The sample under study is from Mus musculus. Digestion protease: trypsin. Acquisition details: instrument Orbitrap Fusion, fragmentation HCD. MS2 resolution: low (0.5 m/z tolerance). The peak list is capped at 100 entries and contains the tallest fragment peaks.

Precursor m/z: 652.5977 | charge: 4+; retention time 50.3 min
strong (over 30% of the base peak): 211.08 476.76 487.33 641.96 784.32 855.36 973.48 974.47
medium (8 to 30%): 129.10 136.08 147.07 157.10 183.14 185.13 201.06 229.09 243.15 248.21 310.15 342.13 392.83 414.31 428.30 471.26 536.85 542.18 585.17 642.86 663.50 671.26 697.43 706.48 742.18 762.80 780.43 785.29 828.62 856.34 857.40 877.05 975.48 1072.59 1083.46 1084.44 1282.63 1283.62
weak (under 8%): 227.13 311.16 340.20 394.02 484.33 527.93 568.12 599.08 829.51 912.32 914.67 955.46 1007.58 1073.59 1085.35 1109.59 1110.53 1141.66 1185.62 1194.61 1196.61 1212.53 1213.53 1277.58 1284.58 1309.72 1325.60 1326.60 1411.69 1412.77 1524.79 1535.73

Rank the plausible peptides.
LAARQEDAPMIEPLVPEEKLETK
Posterior probability: 0.99
Also possible: none close

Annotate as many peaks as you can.
147.07 (y(1)); 157.10 (a(2)); 185.13 (b(2)); 248.21 (y(2)); 310.15 (y(5)++); 392.83 (b(7)++); 428.30 (b(8)++ or y(11)+++); 471.26 (y(12)+++); 476.76 (b(9)++); 487.33 (y(8)++); 536.85 (y(9)++); 542.18 (b(10)++); 585.17 (y(15)+++); 641.96 (y(11)++); 663.50 (b(12)++); 697.43 (y(12)-H2O++); 706.48 (y(12)++); 762.80 (y(13)++); 784.32 (b(7)); 785.29 (b(7) M+1); 828.62 (y(14)++); 855.36 (b(8)); 856.34 (b(8) M+1); 877.05 (y(15)++); 912.32 (y(16)++); 955.46 (y(8)-H2O); 973.48 (y(8)); 974.47 (y(8) M+1); 1072.59 (y(9)); 1073.59 (y(9) M+1); 1083.46 (b(10)); 1084.44 (b(10) M+1); 1185.62 (y(10)); 1196.61 (b(11)); 1212.53 (y(21)++); 1282.63 (y(11)); 1283.62 (y(11) M+1); 1325.60 (b(12)); 1326.60 (b(12) M+1); 1411.69 (y(12)); 1524.79 (y(13)); 1535.73 (b(14))

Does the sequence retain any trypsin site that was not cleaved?
2 missed, following R4 and K19.

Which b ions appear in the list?
b2, b7, b8, b9, b10, b11, b12 and b14.

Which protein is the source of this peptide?
Isoform 7 of Band 4.1-like protein 3 (Epb41l3, Q9WV92-7), residues 575 to 597.

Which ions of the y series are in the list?
y1, y2, y5, y8, y9, y10, y11, y12, y13, y14, y15, y16 and y21.